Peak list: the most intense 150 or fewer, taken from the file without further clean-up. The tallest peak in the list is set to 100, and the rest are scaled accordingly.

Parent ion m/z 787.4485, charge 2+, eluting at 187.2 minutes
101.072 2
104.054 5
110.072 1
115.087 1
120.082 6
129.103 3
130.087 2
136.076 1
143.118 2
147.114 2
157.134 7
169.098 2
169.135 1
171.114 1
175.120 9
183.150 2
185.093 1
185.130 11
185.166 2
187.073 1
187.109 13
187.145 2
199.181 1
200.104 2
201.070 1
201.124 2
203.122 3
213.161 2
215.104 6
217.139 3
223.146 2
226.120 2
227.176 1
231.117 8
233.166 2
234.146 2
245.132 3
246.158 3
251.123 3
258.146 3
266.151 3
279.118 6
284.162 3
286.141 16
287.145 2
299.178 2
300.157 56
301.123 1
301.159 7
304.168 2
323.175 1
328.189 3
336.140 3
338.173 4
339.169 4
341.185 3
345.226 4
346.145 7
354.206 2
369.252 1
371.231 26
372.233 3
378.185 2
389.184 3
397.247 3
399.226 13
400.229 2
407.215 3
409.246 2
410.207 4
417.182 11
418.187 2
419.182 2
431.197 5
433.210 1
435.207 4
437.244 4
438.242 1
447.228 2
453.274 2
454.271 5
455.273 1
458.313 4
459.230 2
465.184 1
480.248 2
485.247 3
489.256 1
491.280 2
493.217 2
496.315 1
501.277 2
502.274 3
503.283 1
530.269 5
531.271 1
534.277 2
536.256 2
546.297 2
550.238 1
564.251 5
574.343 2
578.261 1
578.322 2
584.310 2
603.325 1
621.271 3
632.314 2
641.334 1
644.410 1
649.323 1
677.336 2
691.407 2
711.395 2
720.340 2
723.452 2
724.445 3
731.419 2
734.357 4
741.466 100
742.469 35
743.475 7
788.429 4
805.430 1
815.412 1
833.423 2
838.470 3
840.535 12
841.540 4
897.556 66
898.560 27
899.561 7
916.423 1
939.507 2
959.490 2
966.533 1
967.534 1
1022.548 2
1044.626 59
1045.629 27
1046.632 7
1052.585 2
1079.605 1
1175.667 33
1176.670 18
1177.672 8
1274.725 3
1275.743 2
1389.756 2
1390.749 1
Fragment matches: 104.054 -> imm M, 120.082 -> imm F, 143.118 -> int VA-CO, 157.134 -> a2, 169.098 -> int SV-H2O, 171.114 -> int VA, 175.120 -> y1, 185.093 -> int PS, 185.130 -> b2, 185.166 -> int VI-CO, 187.073 -> int AD, 187.109 -> int SV, 203.122 -> int VM-CO, 213.161 -> int VI, 215.104 -> int DV, 231.117 -> int VM, 246.158 -> y2, 251.123 -> int MF-CO, 266.151 -> int VPS-H2O, 279.118 -> int MF, 284.162 -> int VPS, 286.141 -> int ADV, 287.145 -> int ADV M+1, 300.157 -> b3, 301.159 -> b3 M+1, 304.168 -> int FGV, 336.140 -> int MFG, 341.185 -> int GVPS, 345.226 -> y3, 346.145 -> int DVM, 371.231 -> a4, 372.233 -> a4 M+1, 378.185 -> int VMF, 397.247 -> int PSVI, 399.226 -> b4, 400.229 -> b4 M+1, 417.182 -> int ADVM, 418.187 -> int ADVM M+1, 435.207 -> int VMFG, 458.313 -> y4, 493.217 -> int DVMF, 496.315 -> int PSVIV, 502.274 -> a5, 503.283 -> a5 M+1, 530.269 -> b5, 531.271 -> b5 M+1, 644.410 -> y6, 677.336 -> b6, 723.452 -> y7-H2O, 724.445 -> y7-NH3, 734.357 -> b7, 741.466 -> y7, 742.469 -> y7 M+1, 743.475 -> y7 M+2, 805.430 -> a8, 815.412 -> b8-H2O, 833.423 -> b8, 840.535 -> y8, 841.540 -> y8 M+1, 897.556 -> y9, 898.560 -> y9 M+1, 899.561 -> y9 M+2, 1044.626 -> y10, 1045.629 -> y10 M+1, 1046.632 -> y10 M+2, 1175.667 -> y11, 1176.670 -> y11 M+1, 1177.672 -> y11 M+2, 1274.725 -> y12, 1389.756 -> y13, 1390.749 -> y13 M+1
Rank 1: IADVMFGVPSVIVAR (almost certain)
Mods: none
Calculated mass: 1572.8698 Da
Error: +8.0 ppm
Explained intensity: 81%
Backbone bonds with an ion: 12 of 14
From protein: Liver carboxylesterase 1 (CES1, P23141)
Protein positions: 421-435
Precursor neutral mass: 1572.882 Da

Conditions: The sample originates from Homo sapiens. Sample conditions: method: Q Exactive, LC-MS/MS. MS/MS fragmentation: HCD.